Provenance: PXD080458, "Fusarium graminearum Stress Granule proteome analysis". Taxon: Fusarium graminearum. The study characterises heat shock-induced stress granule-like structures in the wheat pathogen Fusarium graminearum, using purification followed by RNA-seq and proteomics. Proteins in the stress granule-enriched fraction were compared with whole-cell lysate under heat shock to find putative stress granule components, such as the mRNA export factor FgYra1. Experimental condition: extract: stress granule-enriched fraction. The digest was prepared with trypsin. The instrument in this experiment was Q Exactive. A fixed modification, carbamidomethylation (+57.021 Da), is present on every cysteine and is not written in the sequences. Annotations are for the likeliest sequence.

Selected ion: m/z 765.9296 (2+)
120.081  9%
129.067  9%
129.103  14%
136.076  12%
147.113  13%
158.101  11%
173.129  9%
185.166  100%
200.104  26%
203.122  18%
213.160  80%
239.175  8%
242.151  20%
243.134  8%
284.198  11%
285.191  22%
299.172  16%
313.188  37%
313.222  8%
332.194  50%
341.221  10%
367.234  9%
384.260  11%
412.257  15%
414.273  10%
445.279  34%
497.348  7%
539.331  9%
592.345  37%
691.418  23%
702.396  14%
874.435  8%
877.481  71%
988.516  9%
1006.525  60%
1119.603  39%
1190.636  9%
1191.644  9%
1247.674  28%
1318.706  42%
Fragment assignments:
* 147.113 = y1
* 332.194 = y3
* 445.279 = y4
* 592.345 = y5
* 691.418 = y6
* 877.481 = y8
* 1006.525 = y9
* 1119.603 = y10
* 1190.636 = y11
* 1247.674 = y12
* 1318.706 = y13
* 213.160 = b2
* 284.198 = b3
* 341.221 = b4
* 412.257 = b5
* 129.103 = y1-H2O
* 988.516 = y9-H2O
* 185.166 = a2
* 313.222 = a4
* 384.260 = a5
* 129.067 = internal-AG
* 200.104 = internal-AGA
* 242.151 = internal-LAG
* 243.134 = internal-LE
* 299.172 = internal-IGQ
* 313.188 = internal-LAGA
* 120.081 = imm. F
* 1191.644 = y11 iso1
What it could be:
1) VLAGALEGEVFIGQK [0.99]
Molecular formula: C70H115N17O21
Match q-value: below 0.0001
Source protein: Actin-like protein (FUG_LOCUS318386, A0A4E9DK43)
Position in protein: 45-59
Residues the ladder does not order: V1-L2, G8-E9, G13-Q14